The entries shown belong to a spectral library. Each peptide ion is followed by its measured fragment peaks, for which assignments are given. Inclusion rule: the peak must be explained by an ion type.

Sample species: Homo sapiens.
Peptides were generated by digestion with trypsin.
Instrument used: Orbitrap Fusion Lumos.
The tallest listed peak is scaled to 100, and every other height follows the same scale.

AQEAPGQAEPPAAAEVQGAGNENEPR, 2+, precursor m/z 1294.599
[200.102, 9] [b2] [272.171, 16] [y2] [283.139, 18] [int PGQ] [329.145, 12] [b3] [354.176, 13] [int APGQ] [400.182, 6] [b4] [483.219, 40] [int PGQAE] [515.250, 5] [y4]
[537.264, 5] [int PPAAAE] [554.257, 10] [b6] [682.312, 9] [b7] [753.352, 9] [b8] [815.362, 9] [y7] [853.907, 30] [y17++] [865.375, 6] [b9-NH3] [882.393, 18] [b9]
[943.422, 17] [y9] [1071.474, 11] [y10] [1086.506, 7] [y22-NH3++] [1095.010, 17] [y22++] [1170.541, 12] [y11] [1299.576, 8] [y12] [1370.626, 12] [y13] [1441.659, 10] [y14]
[1609.758, 11] [y16] [1689.793, 7] [y17-NH3] [1706.801, 100] [y17] [1835.843, 10] [y18] [1906.888, 9] [y19] [1907.877, 11] [y19 isotope]
Confidence in the match: 99%

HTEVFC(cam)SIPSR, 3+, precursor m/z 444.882
[120.080, 61] [imm. F] [133.042, 30] [imm. C(cam)] [175.118, 39] [y1] [359.203, 100] [y3] [467.224, 52] [b4] [559.320, 27] [y5] [614.293, 15] [b5] [719.346, 14] [y6]
Confidence in the match: 99%

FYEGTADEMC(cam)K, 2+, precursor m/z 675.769
[120.080, 54] [imm. F] [129.102, 16] [y1-H2O] [130.086, 9] [y1-NH3] [136.075, 56] [imm. Y] [147.113, 18] [y1] [265.120, 7] [int YE-CO] [283.144, 100] [a2] [293.115, 8] [int YE]
[307.144, 20] [y2] [311.140, 20] [b2] [438.182, 13] [y3] [567.228, 14] [y4] [682.254, 14] [y5] [753.296, 11] [y6] [854.336, 8] [y7] [911.366, 47] [y8]
[1022.401, 21] [y9-H2O] [1040.407, 61] [y9] [1203.452, 10] [y10]
Confidence in the match: 99%

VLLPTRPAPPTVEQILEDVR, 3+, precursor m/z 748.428
[175.118, 10] [y1] [185.164, 54] [a2] [213.159, 61] [b2] [274.187, 50] [y2] [326.243, 7] [b3] [389.213, 9] [y3] [518.255, 9] [y4] [631.340, 25] [y5]
[744.422, 19] [y6] [855.458, 6] [y7-NH3] [872.480, 14] [y7] [951.010, 9] [y17-NH3++] [959.521, 65] [y17++] [960.021, 100] [y17++ isotope] [1001.523, 20] [y8] [1016.062, 18] [y18++]
[1016.561, 34] [y18++ isotope] [1100.601, 8] [y9] [1298.689, 6] [y11] [1299.683, 9] [y11 isotope] [1371.793, 6] [b13]
Confidence in the match: 99%

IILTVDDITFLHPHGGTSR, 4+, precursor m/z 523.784
[173.128, 22] [int TV-CO] [187.144, 15] [int LT-CO] [197.128, 8] [int LT-H2O] [199.180, 72] [a2] [201.123, 10] [int TV] [215.139, 15] [int LT] [227.175, 28] [b2] [235.117, 5] [int HP]
[251.150, 7] [int LH] [330.129, 6] [int VDD] [356.181, 9] [y7++] [398.218, 6] [int FLH] [424.710, 12] [y8++] [431.177, 7] [int TVDD] [477.241, 11] [y5] [481.252, 8] [y9++]
[499.266, 8] [int TFLH] [554.787, 17] [y10++] [605.310, 44] [y11++] [614.303, 9] [y6] [661.850, 13] [y12++] [711.353, 100] [y7] [719.366, 15] [y13++] [767.874, 5] [y14-H2O++]
[770.423, 5] [b7] [776.879, 46] [y14++] [826.412, 23] [y15++] [848.411, 29] [y8] [876.936, 16] [y16++] [961.495, 10] [y9] [1209.605, 5] [y11]
Confidence in the match: 99%